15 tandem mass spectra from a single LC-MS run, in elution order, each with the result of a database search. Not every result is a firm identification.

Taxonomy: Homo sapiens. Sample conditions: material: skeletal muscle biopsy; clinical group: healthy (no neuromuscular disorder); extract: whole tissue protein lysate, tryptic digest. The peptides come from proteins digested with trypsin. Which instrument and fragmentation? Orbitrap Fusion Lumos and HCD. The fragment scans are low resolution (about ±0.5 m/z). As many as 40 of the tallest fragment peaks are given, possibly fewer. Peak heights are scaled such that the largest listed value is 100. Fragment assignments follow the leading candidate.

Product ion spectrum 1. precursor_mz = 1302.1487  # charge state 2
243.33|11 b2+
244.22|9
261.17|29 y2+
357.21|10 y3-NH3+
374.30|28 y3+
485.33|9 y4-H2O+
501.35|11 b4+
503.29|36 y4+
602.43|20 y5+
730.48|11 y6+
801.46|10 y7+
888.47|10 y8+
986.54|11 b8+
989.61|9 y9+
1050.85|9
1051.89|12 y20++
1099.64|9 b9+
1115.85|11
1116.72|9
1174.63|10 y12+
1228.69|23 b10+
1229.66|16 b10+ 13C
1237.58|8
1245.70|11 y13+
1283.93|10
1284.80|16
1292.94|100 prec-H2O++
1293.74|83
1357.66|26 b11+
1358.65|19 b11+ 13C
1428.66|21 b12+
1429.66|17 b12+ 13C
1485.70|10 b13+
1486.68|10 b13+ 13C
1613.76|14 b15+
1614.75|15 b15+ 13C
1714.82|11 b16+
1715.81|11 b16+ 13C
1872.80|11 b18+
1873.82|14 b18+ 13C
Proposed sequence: ELEEISERLEEAGGATSAQVELNK selected as M+1
Confidence in the match: 0.99
Competing matches: none

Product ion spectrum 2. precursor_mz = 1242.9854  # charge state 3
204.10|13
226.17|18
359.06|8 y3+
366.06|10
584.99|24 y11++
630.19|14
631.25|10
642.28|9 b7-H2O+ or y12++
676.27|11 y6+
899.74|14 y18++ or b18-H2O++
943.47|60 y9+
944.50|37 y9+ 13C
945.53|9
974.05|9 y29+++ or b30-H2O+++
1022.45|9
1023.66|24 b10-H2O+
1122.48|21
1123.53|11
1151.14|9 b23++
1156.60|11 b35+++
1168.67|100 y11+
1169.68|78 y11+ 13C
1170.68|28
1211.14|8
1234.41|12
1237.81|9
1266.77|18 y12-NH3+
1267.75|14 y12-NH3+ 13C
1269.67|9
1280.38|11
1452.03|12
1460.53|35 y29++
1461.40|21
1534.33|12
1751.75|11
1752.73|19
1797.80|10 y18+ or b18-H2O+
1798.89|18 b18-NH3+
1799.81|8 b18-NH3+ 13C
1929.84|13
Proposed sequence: GTSSTLLFPHSTQLSGSNLPSSTAADPKPGLTSEVLK selected as M+1
Confidence in the match: 0.40
Competing matches: GTSSTLLFPHSTQLSGSN(deam)LPSSTAADPKPGLTSEVLK (confidence 0.10); GTSSTLLFPHSTQ(deam)LSGSNLPSSTAADPKPGLTSEVLK (confidence 0.05)

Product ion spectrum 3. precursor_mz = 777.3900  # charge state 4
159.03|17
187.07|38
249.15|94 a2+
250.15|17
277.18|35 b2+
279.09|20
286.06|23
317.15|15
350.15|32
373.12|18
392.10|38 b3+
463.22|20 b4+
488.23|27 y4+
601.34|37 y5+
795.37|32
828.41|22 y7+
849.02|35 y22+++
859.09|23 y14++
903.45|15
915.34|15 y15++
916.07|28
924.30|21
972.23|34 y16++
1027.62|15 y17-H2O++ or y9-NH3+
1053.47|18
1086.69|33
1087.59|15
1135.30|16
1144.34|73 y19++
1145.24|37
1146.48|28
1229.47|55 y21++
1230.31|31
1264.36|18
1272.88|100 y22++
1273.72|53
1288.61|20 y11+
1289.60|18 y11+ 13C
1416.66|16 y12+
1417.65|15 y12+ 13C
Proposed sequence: IYDAVSGIDTQ(deam)IIYHKDESENLLNQAR
Confidence in the match: 0.50
Competing matches: IYDAVSGIDTQIIYHKDESENLLNQAR selected as M+1 (confidence 0.25)

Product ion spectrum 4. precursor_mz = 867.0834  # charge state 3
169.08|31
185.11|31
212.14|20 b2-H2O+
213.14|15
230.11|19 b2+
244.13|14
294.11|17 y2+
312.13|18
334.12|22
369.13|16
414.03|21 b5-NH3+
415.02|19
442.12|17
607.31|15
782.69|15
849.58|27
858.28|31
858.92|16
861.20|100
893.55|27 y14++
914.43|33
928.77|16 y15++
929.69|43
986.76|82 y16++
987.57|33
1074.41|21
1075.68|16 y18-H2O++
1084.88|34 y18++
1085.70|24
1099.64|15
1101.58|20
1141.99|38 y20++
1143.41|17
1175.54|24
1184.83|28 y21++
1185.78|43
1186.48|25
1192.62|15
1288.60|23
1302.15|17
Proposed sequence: QTSGGPVDASSEYQQELERELFK selected as M+1
Confidence in the match: 0.70
Competing matches: QTSGGPVDASSEYQQ(deam)ELERELFK (confidence 0.15)

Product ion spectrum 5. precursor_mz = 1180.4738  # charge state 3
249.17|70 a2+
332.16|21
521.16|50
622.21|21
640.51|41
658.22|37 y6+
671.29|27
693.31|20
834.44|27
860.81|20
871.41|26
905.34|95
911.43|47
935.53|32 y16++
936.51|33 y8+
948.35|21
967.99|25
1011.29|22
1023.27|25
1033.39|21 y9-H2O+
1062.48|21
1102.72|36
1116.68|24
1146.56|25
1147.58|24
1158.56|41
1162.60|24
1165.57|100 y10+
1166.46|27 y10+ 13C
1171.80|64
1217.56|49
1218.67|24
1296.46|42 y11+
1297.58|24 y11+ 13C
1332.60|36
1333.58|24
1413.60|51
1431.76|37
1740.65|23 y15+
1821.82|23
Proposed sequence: LYSEDYDDNYDYLESGNWMNDYDSTSHAR selected as M+1
Confidence in the match: 0.55
Competing matches: none

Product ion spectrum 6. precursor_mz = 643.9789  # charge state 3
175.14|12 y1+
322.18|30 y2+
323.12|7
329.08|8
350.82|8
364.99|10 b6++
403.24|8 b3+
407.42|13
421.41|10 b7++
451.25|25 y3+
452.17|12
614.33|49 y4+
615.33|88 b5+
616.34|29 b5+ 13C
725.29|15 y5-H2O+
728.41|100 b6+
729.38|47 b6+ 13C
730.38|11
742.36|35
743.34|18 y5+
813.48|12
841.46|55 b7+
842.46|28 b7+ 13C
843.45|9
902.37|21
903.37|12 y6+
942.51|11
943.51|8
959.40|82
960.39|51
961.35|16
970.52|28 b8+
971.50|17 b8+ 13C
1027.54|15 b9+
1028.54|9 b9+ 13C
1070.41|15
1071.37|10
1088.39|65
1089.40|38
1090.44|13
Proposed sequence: FRVPDLLEGC(cam)Q(deam)YEFR
Confidence in the match: 0.55
Competing matches: FRVPDLLEGC(cam)QYEFR selected as M+1 (confidence 0.40)

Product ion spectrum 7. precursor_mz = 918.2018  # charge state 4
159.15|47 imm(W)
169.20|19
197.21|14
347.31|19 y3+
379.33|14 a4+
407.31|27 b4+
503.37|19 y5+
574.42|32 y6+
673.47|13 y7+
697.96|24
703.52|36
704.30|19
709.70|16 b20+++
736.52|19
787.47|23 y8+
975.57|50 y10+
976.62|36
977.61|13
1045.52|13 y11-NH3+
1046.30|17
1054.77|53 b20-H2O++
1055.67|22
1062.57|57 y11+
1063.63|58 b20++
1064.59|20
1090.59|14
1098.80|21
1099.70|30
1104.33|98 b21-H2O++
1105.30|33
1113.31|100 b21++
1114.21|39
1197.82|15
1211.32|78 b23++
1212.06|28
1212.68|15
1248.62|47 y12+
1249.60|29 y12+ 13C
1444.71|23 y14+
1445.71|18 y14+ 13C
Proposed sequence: LGVHPLSC(cam)HGWVLGEHGDSSVPVWSGMNVAGVSLK selected as M+1
Confidence in the match: 0.45
Competing matches: none

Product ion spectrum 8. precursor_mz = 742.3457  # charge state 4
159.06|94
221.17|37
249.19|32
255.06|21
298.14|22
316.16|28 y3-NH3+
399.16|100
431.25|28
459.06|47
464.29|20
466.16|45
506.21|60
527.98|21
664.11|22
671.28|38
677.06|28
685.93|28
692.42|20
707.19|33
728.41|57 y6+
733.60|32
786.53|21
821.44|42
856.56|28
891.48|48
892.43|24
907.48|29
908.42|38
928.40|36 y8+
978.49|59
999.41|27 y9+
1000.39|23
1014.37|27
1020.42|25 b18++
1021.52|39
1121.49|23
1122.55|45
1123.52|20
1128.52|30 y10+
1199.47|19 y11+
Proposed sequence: QLDHEKSELQTSLEEAEASLEHEEGK
Confidence in the match: 0.35
Competing matches: QVE(-h2o)QEKC(cam)ELQAALEEAEASLEHEEGK (confidence 0.10); QVE(-h2o)QEKC(cam)EIQAALEEAEASLEHEEGK (confidence 0.10); QVEQE(-h2o)KC(cam)ELQAALEEAEASLEHEEGK (confidence 0.10)

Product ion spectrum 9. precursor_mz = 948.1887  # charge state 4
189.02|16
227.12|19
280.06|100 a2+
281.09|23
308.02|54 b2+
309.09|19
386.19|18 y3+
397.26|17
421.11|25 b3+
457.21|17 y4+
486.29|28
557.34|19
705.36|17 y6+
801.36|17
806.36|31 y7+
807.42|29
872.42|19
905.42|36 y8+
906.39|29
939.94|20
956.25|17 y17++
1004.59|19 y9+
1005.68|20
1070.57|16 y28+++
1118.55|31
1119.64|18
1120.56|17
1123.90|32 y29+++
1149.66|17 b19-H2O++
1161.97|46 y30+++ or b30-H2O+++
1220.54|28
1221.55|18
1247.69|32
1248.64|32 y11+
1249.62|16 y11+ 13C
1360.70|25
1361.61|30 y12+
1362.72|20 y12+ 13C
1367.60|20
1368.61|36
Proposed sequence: C(cam)FIC(cam)NSQDPYHETLNPDSHLIEN(deam)VVTTFAPNR
Confidence in the match: 0.30
Competing matches: C(cam)FIC(cam)N(deam)SQDPYHETLNPDSHLIENVVTTFAPNR (confidence 0.20); C(cam)FIC(cam)NSQ(deam)DPYHETLNPDSHLIENVVTTFAPNR (confidence 0.10); C(cam)FIC(cam)NSQDPYHETLNPDSHLIENVVTTFAPNR selected as M+1 (confidence 0.10)

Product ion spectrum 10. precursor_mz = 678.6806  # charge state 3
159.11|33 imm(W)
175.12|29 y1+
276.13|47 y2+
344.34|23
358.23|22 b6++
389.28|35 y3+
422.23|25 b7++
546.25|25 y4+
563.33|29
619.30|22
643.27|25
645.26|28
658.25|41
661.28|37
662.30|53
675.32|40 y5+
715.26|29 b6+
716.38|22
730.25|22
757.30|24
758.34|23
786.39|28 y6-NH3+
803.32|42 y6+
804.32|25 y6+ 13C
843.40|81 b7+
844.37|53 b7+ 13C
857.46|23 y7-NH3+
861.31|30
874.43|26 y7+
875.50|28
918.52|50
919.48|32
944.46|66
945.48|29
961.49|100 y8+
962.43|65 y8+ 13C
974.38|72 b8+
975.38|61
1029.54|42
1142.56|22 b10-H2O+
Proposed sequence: IPGNWFQMVSAQER(cit)LTR
Confidence in the match: 0.90
Competing matches: none

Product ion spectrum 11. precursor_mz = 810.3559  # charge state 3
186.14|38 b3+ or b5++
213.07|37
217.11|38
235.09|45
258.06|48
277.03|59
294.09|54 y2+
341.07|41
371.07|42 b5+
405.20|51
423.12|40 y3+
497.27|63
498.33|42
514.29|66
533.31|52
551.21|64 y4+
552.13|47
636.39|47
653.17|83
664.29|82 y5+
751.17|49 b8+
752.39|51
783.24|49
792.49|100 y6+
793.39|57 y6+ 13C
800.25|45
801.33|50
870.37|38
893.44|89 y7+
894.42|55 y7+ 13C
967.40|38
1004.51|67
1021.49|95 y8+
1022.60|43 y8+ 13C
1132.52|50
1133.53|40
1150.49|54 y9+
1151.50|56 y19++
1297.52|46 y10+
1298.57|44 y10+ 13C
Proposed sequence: AGGANS(ph)NVFSM(ox)FEQTQIQEFK
Confidence in the match: 0.80
Competing matches: AGGANSNVFS(ph)M(ox)FEQTQIQEFK (confidence 0.10)

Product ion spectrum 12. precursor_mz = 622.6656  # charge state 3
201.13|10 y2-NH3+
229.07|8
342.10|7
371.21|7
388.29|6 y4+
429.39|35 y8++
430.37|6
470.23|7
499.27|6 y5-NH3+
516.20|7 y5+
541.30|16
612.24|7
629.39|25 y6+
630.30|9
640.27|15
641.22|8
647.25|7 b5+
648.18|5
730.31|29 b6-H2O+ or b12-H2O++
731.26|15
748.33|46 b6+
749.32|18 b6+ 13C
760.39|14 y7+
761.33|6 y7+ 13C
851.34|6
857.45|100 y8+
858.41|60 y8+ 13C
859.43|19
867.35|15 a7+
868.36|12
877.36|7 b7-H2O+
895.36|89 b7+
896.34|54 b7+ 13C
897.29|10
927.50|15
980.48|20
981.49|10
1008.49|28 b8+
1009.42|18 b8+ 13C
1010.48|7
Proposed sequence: RVDFETFLPMLQAVAK selected as M+1
Confidence in the match: 0.50
Competing matches: R(cit)VDFETFLPMLQAVAK (confidence 0.10)

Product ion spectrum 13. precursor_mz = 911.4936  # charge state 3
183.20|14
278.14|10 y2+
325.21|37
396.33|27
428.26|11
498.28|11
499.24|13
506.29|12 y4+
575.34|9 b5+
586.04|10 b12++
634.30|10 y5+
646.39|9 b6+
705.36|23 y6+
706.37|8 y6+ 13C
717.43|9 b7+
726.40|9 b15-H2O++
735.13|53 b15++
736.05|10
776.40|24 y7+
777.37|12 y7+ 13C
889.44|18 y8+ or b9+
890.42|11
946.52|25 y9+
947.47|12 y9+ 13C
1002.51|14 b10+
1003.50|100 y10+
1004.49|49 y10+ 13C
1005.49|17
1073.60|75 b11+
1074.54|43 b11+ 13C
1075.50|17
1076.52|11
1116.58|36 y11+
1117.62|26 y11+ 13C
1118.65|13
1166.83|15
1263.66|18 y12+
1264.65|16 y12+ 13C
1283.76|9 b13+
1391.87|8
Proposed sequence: KLAYVAAGDLAPIN(deam)AFIGGLAAQEVMK
Confidence in the match: 0.30
Competing matches: KLAYVAAGDLAPINAFIGGLAAQ(deam)EVMK (confidence 0.30); KLAYVAAGDLAPINAFIGGLAAQEVMK selected as M+1 (confidence 0.05)

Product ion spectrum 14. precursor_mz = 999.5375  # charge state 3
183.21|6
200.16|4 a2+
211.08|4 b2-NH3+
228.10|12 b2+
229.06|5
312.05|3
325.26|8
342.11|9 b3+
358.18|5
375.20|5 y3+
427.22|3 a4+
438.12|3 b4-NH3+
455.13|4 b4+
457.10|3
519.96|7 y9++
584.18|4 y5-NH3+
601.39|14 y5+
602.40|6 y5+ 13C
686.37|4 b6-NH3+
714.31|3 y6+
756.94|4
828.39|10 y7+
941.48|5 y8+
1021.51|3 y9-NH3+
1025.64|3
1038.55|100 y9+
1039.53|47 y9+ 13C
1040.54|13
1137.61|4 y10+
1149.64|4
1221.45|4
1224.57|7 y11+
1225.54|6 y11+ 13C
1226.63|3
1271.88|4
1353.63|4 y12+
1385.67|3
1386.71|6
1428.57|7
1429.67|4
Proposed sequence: LNNLTFLYLDHNALESVPLNLPESLR selected as M+1
Confidence in the match: 0.80
Competing matches: LNNLTFLYLDHN(deam)ALESVPLNLPESLR (confidence 0.05)

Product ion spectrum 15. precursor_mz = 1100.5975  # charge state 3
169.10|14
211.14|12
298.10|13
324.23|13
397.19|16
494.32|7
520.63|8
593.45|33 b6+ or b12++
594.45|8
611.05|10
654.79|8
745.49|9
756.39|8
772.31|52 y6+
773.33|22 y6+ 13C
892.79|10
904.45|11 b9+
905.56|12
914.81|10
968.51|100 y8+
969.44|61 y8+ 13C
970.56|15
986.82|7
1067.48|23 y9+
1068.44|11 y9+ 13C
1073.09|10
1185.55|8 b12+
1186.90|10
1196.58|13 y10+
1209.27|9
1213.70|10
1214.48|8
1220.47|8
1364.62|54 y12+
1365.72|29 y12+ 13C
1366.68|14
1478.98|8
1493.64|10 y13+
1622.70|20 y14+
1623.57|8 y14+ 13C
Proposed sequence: LGVPLLPLTPAIYTGAVEEPAEVPVPEQGWR selected as M+1
Confidence in the match: 0.90
Competing matches: none